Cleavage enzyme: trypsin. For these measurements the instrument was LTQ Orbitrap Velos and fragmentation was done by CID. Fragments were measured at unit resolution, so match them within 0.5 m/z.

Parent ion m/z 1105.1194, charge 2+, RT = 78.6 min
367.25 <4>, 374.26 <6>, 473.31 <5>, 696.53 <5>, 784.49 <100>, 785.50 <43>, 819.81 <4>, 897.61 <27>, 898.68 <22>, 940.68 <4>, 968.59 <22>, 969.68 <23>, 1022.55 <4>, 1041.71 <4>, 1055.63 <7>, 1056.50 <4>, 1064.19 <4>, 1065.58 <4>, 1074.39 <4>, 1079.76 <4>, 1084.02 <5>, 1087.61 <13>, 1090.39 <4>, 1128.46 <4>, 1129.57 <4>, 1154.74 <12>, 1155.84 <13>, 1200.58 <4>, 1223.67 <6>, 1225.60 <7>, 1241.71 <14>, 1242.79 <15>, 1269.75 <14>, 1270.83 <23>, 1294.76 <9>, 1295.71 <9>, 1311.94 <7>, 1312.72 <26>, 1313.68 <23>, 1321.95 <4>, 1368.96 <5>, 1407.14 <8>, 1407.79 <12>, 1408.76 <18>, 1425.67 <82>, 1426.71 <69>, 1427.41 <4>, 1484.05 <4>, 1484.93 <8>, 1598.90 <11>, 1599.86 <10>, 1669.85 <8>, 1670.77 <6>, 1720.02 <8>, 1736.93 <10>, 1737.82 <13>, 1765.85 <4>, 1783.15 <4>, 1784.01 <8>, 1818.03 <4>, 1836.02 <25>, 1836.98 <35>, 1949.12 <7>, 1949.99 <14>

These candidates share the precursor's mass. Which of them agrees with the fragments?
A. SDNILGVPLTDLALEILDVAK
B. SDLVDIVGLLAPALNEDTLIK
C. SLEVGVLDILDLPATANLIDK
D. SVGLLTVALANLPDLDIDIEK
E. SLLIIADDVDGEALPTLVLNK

Answer: E

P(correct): 99%
Explained peaks:
374.26 y(3)
473.31 y(4)
784.49 y(7)
785.50 y(7) isotope
897.61 y(8)
940.68 b(9)
968.59 y(9)
1055.63 b(10)
1056.50 b(10) isotope
1079.76 y(10)-H2O
1154.74 y(11)
1223.67 b(12)-H2O
1241.71 b(12)
1269.75 y(12)
1294.76 b(13)-H2O
1295.71 b(13)-H2O isotope
1312.72 b(13)
1313.68 b(13) isotope
1407.79 b(14)-H2O
1408.76 b(14)-NH3
1425.67 b(14)
1426.71 b(14) isotope
1598.90 y(15)
1599.86 y(15) isotope
1669.85 y(16)
1670.77 y(16) isotope
1736.93 b(17)
1737.82 b(17) isotope
1765.85 y(17)-NH3
1818.03 b(18)-H2O
1836.02 b(18)
1836.98 b(18) isotope
1949.12 b(19)